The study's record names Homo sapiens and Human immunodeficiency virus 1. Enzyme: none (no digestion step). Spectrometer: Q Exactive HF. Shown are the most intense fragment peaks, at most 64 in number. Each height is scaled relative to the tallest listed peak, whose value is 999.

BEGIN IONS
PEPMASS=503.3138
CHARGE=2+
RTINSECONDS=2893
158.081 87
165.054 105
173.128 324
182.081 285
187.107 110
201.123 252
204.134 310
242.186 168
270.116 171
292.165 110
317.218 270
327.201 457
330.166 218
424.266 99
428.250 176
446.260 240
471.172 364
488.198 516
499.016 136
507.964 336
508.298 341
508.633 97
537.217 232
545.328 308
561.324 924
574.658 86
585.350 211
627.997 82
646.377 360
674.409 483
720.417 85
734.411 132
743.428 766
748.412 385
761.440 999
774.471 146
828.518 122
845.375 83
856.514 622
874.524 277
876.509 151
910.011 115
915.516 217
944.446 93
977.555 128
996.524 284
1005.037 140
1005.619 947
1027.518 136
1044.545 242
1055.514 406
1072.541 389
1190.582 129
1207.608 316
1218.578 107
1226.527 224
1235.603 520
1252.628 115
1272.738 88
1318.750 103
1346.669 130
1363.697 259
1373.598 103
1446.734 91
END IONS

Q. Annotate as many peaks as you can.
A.
  327.201 y6++
  424.266 b4
  561.324 b5
  674.409 b6
  761.440 b7
  874.524 b8
  743.428 b7-H2O
  856.514 b8-H2O
  1005.619 p

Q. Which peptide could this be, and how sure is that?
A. RVPAHISLL, confident, 99%

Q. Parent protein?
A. ATP-binding cassette sub-family F member 3 (ABCF3, Q9NUQ8, Homo sapiens), residues 229 to 237.